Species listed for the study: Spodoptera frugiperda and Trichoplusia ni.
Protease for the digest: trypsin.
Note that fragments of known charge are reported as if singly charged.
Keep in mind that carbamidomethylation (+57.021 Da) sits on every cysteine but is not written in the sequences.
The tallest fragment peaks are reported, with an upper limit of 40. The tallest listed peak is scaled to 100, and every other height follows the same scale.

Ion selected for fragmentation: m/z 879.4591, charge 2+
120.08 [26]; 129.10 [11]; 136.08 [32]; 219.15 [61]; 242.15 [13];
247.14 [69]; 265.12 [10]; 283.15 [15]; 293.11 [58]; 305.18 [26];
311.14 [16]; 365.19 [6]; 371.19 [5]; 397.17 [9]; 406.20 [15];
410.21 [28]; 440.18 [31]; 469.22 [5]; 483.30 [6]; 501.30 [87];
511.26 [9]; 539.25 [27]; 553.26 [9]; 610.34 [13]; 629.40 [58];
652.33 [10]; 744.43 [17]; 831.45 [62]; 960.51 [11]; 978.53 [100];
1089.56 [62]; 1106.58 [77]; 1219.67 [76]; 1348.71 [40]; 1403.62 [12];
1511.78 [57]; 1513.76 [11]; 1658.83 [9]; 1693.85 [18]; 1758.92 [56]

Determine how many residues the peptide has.
Length: 15 residues.

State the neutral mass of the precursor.
Mass (neutral) 1756.904 Da, computed as (m/z − 1.00728) × 2.

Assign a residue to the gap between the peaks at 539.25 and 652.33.
Spacing 113.08 -> leucine or isoleucine (L/I), residue mass 113.08.

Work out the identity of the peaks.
{"305.18": "y3+", "501.30": "y5+", "629.40": "y6+", "744.43": "y7+", "831.45": "y8+", "978.53": "y9+", "1106.58": "y10+", "1219.67": "y11+", "610.34": "y11++", "1348.71": "y12+", "1511.78": "y13+", "1658.83": "y14+", "247.14": "b2+", "410.21": "b3+", "539.25": "b4+", "652.33": "b5+", "129.10": "y1-H2O+", "483.30": "y5-H2O+", "960.51": "y9-H2O+", "1089.56": "y10-NH3+", "219.15": "a2+", "511.26": "a4+", "242.15": "LQ internal", "265.12": "YE-CO internal", "283.15": "FY-CO internal", "293.11": "YE internal", "311.14": "FY internal", "371.19": "ELQ internal", "406.20": "YEL internal", "440.18": "FYE internal", "553.26": "FYEL internal", "120.08": "imm. F", "136.08": "imm. Y"}

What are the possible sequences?
1) VFYELQFSDKPVGTK, 0.99

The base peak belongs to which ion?
m/z 978.53 is assigned as y9+, that is, the last 9 residues (FSDKPVGTK), charge 1+.

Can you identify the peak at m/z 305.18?
m/z 305.18 represents y3+, namely the last 3 residues (GTK), charge 1+.

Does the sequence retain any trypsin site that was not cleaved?
There are none.

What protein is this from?
Ubiquitin carboxyl-terminal hydrolase 7 (LOC126912510, A0A9R0F3U9, Spodoptera frugiperda), residues 317 to 331; it is shared, with other genes numbering 1.